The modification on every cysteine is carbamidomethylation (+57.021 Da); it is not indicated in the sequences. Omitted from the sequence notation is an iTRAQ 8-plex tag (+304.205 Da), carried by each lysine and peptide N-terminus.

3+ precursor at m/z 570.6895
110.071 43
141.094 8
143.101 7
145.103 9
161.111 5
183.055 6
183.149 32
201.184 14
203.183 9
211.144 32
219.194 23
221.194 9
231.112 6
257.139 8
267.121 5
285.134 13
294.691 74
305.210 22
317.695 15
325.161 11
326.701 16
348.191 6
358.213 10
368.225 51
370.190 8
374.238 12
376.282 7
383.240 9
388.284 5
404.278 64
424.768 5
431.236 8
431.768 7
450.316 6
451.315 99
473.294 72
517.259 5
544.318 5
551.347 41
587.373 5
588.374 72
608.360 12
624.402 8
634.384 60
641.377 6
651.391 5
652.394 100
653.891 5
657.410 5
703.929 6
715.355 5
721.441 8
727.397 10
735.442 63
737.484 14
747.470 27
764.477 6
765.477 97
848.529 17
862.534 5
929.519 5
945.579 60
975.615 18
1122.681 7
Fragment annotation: 652.394 = b3+, 451.315 = y1+, 765.477 = b4+, 294.691 = y2++, 588.374 = y2+, 473.294 = y5++, 404.278 = b1+, 735.442 = y3+, 945.579 = y5+, 634.384 = b3-H2O+, 368.225 = y3++, 110.071 = imm(H), 551.347 = b2+, 183.149 = int IP-CO, 211.144 = int IP, 747.470 = b4-H2O+, 305.210 = whole tag, 975.615 = b6+, 848.529 = y4+, 737.484 = a4+, 285.134 = int FH, 358.213 = int PIF, 624.402 = a3+, 257.139 = int FH-CO, 1122.681 = b7+, 376.282 = a1+, 424.768 = y4++, 653.891 = y8++, 862.534 = b5+
Peptide candidates: {"VFTIPIFHK": "99%"}
Precursor mass error: -1.3 ppm
Intensity explained: 80%
Bonds covered: 8 of 8
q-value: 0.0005
Protein match: Uncharacterized protein (PHATRDRAFT_31339, B7GEJ8)
Location: 67-75
Species: Phaeodactylum tricornutum

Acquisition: Organism(s): Phaeodactylum tricornutum. Proteolysis was carried out with trypsin. The instrument used was LTQ Orbitrap Velos.